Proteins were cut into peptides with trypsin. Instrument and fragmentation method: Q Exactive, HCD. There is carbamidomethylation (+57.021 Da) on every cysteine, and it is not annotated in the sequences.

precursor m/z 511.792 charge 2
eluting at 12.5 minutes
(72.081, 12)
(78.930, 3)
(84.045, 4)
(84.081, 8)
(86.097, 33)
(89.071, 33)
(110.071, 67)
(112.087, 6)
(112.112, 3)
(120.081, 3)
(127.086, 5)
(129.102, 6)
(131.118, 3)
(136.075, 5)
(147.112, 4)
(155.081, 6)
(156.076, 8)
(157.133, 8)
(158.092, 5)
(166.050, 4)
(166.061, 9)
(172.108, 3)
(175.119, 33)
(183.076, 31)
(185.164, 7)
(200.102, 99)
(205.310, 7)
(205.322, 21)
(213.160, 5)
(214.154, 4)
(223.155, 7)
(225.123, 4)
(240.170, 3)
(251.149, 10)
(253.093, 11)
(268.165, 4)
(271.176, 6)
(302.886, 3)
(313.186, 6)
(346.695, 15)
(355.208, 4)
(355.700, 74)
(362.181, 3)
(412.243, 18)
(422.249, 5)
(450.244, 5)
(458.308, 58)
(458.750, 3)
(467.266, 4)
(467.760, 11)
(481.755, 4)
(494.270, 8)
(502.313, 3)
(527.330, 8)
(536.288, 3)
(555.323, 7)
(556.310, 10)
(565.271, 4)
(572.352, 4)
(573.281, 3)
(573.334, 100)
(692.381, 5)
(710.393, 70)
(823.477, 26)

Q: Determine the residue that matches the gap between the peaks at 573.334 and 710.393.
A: Difference 137.059, in line with histidine (H) (residue mass 137.059).

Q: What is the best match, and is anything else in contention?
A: AQIHN[+0.9840]GILR (99%)

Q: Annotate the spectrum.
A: imm Q-NH3 84.05; imm L/I 86.10; imm H 110.07; imm R-NH3 112.09; y1-NH3 158.09; a2 172.11; y1 175.12; b2-NH3 183.08; b2 200.10; internal-IH-CO 223.16; internal-IH 251.15; internal-HN[+0.9840] 253.09; y2-NH3 271.18; b3 313.19; y6 2+ 355.70; y7 2+ 412.24; a4 422.25; b4 450.24; y4 458.31; y8-NH3 2+ 467.76; y5-NH3 556.31; b5 565.27; y5 573.33; y6 710.39; y7 823.48

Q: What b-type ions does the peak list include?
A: b2, b3, b4 and b5.

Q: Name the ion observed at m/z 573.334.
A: Ion y5 is the peak at m/z 573.334: the last 5 residues (NGILR), charge 1+.